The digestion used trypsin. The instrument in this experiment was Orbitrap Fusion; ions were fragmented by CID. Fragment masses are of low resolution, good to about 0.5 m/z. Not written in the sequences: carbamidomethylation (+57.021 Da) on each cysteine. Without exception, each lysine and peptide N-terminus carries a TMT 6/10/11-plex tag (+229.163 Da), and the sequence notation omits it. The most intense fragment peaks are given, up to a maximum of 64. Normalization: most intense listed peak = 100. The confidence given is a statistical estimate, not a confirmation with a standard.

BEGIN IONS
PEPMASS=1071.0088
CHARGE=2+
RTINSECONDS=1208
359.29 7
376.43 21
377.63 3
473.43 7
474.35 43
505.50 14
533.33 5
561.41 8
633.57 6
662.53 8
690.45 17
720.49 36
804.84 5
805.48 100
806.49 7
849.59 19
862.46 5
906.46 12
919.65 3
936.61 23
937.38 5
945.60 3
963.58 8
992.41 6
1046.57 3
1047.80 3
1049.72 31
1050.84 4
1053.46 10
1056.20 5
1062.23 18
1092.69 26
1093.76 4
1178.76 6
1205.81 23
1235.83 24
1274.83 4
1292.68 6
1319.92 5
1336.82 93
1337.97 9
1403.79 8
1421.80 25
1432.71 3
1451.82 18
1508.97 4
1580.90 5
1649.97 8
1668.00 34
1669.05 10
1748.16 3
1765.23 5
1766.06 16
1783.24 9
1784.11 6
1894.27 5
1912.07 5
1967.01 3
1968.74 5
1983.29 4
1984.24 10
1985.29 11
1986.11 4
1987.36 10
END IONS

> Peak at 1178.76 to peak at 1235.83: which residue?
The residue mass of glycine (G) is 57.02, which matches the gap of 57.07.

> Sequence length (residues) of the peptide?
Length: 15 residues.

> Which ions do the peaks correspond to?
y_1 +K at 376.43 | y_2 +E at 505.50 | y_3 +Q at 633.57 | y_4 +S at 720.49 | y_5 +E at 849.59 | y_6 +S at 936.61 | y_7 +L at 1049.72 | y_8 +E at 1178.76 | y_9 +G at 1235.83 | y_10 +T at 1336.82 | y_11 +D at 1451.82 | y_12 +E at 1580.90 | y_13 +S at 1668.00 | b_2 +ED at 474.35 | b_3 +S at 561.41 | b_4 +E at 690.45 | b_5 +D at 805.48 | b_6 +T at 906.46 | b_7 +G at 963.58 | b_8 +E at 1092.69 | b_9 +L at 1205.81 | b_10 +S at 1292.68 | b_11 +E at 1421.80 | b_12 +S at 1508.97 | y_6-NH3 at 919.65 | y_10-NH3 at 1319.92 | y_13-H2O at 1649.97 | b_7-H2O at 945.60 | b_10-H2O at 1274.83 | b_11-H2O at 1403.79 | a_3 at 533.33 | a_4 at 662.53 | b_14 or y_14-NH3 at 1766.06 | parent-H2O++ at 1062.23 | b_5 iso1 at 806.49 | y_7 iso1 at 1050.84 | b_8 iso1 at 1093.76 | y_10 iso1 at 1337.97 | y_13 iso1 at 1669.05

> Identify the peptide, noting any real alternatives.
EDSEDTGELSESQEK (0.99)

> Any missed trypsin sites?
No site was missed.

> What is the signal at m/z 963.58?
The identity of the m/z 963.58 peak is b_7: the first 7 residues (EDSEDTG), charge 1+.

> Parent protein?
SH3 domain-binding glutamic acid-rich protein (Sh3bgr, Q9WUZ7), residues 144 to 158.